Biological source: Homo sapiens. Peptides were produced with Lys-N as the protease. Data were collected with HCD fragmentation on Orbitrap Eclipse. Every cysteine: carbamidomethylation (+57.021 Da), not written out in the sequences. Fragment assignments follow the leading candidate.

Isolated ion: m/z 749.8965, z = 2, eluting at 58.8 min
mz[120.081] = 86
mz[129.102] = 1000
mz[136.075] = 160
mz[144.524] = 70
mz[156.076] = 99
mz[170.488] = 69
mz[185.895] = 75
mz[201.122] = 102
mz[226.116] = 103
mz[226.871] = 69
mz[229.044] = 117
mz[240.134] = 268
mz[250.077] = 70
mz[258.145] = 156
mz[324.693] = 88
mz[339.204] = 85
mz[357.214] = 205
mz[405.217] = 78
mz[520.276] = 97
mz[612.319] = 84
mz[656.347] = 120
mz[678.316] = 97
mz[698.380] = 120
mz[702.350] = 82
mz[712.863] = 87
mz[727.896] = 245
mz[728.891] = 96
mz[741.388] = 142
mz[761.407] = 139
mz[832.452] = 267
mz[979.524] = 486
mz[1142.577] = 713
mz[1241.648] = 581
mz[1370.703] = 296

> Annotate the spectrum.
761.407: y7
832.452: y8 +A
979.524: y9 +F
1142.577: y10 +Y
1241.648: y11 +V
1370.703: y12 +E
258.145: b2 +KE
357.214: b3 +V
520.276: b4 +Y
612.319: b10++
240.134: b2-H2O
339.204: b3-H2O
741.388: parent-NH3++
201.122: VT internal
120.081: imm F
136.075: imm Y

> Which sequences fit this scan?
KEVYFAERVTSLG [high, 99%]

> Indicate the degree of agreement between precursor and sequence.
The deviation from the calculated m/z of 749.8986 is -2.9 ppm.